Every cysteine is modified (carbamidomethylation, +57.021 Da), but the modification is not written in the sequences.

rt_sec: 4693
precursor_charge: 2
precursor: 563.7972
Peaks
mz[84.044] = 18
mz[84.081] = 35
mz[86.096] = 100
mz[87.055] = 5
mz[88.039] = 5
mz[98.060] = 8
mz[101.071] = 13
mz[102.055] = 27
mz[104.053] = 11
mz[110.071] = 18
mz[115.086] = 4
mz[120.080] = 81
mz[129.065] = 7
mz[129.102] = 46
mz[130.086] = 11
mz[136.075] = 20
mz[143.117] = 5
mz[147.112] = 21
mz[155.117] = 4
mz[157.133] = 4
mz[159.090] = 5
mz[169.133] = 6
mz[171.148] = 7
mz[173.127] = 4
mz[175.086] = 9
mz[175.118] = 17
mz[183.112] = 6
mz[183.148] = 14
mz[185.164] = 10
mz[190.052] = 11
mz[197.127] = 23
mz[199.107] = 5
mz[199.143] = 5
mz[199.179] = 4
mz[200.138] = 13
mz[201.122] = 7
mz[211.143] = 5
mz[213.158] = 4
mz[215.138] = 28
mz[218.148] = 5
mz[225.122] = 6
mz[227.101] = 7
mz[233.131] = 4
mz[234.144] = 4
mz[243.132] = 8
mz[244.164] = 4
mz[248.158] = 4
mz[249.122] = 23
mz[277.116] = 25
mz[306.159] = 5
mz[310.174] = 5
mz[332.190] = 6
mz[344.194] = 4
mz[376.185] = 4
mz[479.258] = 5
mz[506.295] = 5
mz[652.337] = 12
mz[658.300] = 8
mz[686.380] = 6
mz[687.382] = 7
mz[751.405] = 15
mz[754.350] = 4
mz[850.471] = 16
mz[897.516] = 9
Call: FEVVNSYIR (0.99)
Molecular formula: C52H79N13O15
Precursor error: -1.8 ppm
Explained intensity: 44%
Bonds covered: 4 of 8
Source protein: Protein FAM111A-like (LOC115589220, A0A671UJ99)
Location: 377-385
Taxon: Sparus aurata
Observed mass: 1125.580 Da
Residues the ladder does not order: F1-E2, N5-I8
Fragment assignments:
* 84.04 = imm(E-H2O)
* 86.10 = imm(L/I)
* 87.06 = imm(N)
* 102.06 = imm(E)
* 120.08 = imm(F)
* 136.08 = imm(Y)
* 175.12 = y1
* 249.12 = a2
* 277.12 = b2
* 376.19 = b3
* 652.34 = y5
* 751.41 = y6
* 850.47 = y7

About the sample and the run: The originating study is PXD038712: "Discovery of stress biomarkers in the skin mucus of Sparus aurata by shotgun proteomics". Species: Sparus aurata. Sample details: material: skin mucus; treatment: hypoxia. The enzyme used for digestion was trypsin. Source instrument: Q Exactive.